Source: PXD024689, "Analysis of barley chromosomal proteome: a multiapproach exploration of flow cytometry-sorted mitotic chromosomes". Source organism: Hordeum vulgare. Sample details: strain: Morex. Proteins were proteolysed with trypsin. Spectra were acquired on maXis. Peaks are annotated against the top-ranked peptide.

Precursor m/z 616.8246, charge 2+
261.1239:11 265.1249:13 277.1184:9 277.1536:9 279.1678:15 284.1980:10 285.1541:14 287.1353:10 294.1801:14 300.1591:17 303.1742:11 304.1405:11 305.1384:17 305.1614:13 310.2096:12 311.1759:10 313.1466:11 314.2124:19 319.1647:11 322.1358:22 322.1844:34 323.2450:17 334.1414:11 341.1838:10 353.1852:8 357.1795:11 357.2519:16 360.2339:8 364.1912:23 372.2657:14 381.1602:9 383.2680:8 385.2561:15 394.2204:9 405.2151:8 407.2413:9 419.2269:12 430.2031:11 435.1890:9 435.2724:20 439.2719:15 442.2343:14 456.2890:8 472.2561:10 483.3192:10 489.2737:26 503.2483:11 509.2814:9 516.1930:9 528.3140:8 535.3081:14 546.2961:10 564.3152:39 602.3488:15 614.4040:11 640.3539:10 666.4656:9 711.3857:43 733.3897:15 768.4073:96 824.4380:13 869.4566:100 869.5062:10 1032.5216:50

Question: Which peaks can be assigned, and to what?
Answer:
322.1844,y(2) +FR
435.2724,y(3) +L
564.3152,y(4) +E
711.3857,y(5) +F
768.4073,y(6) +G
869.4566,y(7) +T
1032.5216,y(8) +Y
364.1912,b(3) +SIY
305.1614,y(2)-17
334.1414,GFE internal
435.1890,TGFE internal

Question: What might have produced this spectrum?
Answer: SIYTGFELFR, probability 0.99

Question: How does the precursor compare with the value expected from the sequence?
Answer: The deviation from the calculated m/z of 616.8191 is +8.9 ppm.

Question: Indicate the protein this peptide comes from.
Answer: Eukaryotic translation initiation factor 3 subunit B (LOC123447805, A0A8I6XG13), residues 439 to 448; it is shared, with other genes numbering 1.